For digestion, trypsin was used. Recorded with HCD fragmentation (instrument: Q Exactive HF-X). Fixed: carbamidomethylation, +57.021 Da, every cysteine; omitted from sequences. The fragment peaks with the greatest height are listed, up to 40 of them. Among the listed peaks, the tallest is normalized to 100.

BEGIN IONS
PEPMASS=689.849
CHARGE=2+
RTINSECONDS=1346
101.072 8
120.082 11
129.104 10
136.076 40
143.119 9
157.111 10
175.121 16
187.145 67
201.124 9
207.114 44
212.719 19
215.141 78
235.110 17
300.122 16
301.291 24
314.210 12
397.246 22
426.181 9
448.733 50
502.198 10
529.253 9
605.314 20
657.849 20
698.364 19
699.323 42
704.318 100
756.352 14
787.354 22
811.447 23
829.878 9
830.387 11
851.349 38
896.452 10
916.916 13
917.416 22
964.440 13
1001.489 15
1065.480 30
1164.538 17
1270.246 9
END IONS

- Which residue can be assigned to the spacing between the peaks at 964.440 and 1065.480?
  Observed difference: 101.040. Matching residue: threonine (T). Residue mass: 101.048.

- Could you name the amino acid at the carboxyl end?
  That is arginine (R).

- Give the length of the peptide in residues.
  It contains 12 residues.

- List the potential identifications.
  TLVTIM(+15.99)PQGSCR
Reliability: 99%

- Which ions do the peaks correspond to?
  y1 +R at 175.121 | y6 at 704.318 | y7 +M(+15.99) at 851.349 | y7 2+ at 426.181 | y8 +I at 964.440 | y9 +T at 1065.480 | b2 +TL at 215.141 | b3 +V at 314.210 | y7-CH4SO at 787.354 | y9-CH4SO at 1001.489 | b4-H2O at 397.246 | a2 at 187.145 | p-CH4SO 2+ at 657.849 | internal VT at 201.124 | immonium Q at 101.072

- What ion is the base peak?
  The identity of the m/z 704.318 peak is y6: the last 6 residues (PQGSCR), charge 1+.

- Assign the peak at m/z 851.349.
  The m/z 851.349 peak is y7, meaning the last 7 residues (MPQGSCR), charge 1+.